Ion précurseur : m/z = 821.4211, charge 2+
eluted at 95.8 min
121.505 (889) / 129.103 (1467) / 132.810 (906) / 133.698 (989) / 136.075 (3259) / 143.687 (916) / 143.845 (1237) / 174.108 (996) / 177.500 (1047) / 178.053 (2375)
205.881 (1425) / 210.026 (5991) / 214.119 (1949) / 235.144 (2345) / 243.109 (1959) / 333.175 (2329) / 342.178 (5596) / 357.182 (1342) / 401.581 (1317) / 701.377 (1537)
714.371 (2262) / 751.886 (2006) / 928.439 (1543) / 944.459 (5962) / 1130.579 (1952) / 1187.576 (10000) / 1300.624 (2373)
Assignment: VNQIGSVTESLQAC[+57.0215]K[+8.0142] [80%] / VNQIGSVTESIQAC[+57.0215]K[+8.0142] [10%]
Peaks accounted for for the first candidate:
1187.576 → y11+
944.459 → y8+
342.178 → b3+
714.371 → y6+
243.109 → internal NQ
214.119 → b2+

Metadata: Organism: Homo sapiens. The sample: strain: HEK293T; material: cells; extract: FLAG pull-down of PP7-tagged RNA. The protein sample was treated with trypsin for digestion. Note that the data were acquired on Orbitrap Fusion with HCD fragmentation.